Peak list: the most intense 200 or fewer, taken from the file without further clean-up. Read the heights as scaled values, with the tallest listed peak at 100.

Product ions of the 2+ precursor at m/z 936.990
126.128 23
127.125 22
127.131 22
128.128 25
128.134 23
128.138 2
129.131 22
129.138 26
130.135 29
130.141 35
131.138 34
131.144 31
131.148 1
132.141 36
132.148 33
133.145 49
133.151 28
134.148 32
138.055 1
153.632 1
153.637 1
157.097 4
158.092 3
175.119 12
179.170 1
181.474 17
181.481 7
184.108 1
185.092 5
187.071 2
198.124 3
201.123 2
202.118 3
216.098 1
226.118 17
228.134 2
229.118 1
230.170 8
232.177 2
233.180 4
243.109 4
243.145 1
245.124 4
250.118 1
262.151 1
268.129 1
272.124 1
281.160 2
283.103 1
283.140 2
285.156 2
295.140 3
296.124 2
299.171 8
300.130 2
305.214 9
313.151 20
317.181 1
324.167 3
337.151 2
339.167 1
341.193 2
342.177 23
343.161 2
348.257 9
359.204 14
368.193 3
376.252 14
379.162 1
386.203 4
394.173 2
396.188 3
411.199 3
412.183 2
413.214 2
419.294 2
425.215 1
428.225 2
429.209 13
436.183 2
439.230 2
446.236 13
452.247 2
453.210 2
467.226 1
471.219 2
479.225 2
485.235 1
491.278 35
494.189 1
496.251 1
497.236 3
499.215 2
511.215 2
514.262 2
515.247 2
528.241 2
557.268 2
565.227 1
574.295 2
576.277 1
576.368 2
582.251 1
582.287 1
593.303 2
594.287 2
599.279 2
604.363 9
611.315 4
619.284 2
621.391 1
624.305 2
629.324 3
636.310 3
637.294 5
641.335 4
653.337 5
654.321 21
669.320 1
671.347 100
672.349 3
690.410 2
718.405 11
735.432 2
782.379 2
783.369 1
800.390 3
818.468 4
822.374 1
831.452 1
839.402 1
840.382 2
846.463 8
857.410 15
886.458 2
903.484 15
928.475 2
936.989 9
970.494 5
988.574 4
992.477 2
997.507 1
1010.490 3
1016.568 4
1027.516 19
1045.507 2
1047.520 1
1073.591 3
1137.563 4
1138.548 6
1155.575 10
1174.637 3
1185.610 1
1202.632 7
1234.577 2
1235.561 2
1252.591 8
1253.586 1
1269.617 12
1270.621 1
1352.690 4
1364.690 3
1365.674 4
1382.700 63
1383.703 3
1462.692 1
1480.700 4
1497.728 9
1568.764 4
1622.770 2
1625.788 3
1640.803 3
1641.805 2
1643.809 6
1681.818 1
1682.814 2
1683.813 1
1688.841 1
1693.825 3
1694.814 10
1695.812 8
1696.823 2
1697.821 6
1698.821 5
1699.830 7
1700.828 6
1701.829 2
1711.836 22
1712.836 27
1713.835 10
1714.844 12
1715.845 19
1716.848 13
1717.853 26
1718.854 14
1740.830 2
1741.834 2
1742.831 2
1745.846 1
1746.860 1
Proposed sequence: [+304.2071]-ADLNQGIGEPQSPSR
Est. probability: 99%
PTMs: a TMTpro tag on the N-terminus
Monoisotopic mass: 1871.9662 Da
Share of listed intensity explained: 74%
Backbone bonds with an ion: 14 of 14
Observed mass: 1871.965 Da
Order not shown by the fragments: none
Annotated peaks:
reporter ion	126.13
reporter ion	127.13
reporter ion	127.13
reporter ion	128.13
reporter ion	128.13
reporter ion	128.14
reporter ion	129.13
reporter ion	129.14
reporter ion	130.14
reporter ion	130.14
reporter ion	131.14
reporter ion	131.14
reporter ion	131.15
reporter ion	132.14
reporter ion	132.15
reporter ion	133.15
reporter ion	133.15
reporter ion	134.15
SP-28 internal	157.10
y1-17	158.09
y1	175.12
SP internal	185.09
GE internal	187.07
PQ-28 internal	198.12
DL-28 internal	201.12
QS internal	216.10
PQ internal	226.12
LN internal	228.13
DL internal	229.12
NQ internal	243.11
y2-17	245.12
y2	262.15
SPS internal	272.12
PQS-18 internal	295.14
QGI internal	299.17
NQG internal	300.13
whole tag	305.21
PQS internal	313.15
y3-18	341.19
y3-17	342.18
DLN internal	343.16
a1	348.26
y3	359.20
b1	376.25
GEPQ internal	412.18
LNQG internal	413.21
y4-18	428.23
y8(2+)	429.21
y4	446.24
DLNQ internal	471.22
b2	491.28
PQSPS internal	497.24
y10(2+)	514.26
y5-17	557.27
y5	574.30
a3	576.37
b3	604.36
y6-18	653.34
y6-17	654.32
y6	671.35
y6+i	672.35
a4	690.41
b4	718.41
y7-18	782.38
y7-17	783.37
y7	800.39
a5	818.47
y8-18	839.40
y8-17	840.38
b5	846.46
y8	857.41
b6-17	886.46
b6	903.48
precursor-17(2+)	928.48
precursor(2+)	936.99
y9	970.49
a7	988.57
y10-17	1010.49
b7	1016.57
y10	1027.52
b8	1073.59
y11-18	1137.56
y11-17	1138.55
y11	1155.58
a9	1174.64
b9-17	1185.61
b9	1202.63
y12-17	1252.59
y12-17+i	1253.59
y12	1269.62
y12+i	1270.62
y13-18	1364.69
y13-17	1365.67
y13	1382.70
y13+i	1383.70
y14-17	1480.70
y14	1497.73

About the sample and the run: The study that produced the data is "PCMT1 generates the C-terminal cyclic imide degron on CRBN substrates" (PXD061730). Species listed for the study: Homo sapiens and Mus musculus. Conditions of this sample: run type: fraction series; material: hippocampus; tmt channels: wild type and Crbn knockout mice (4 each); fraction: 14. The peptides result from digestion with trypsin. MS instrument: Orbitrap Eclipse | fragmentation: HCD.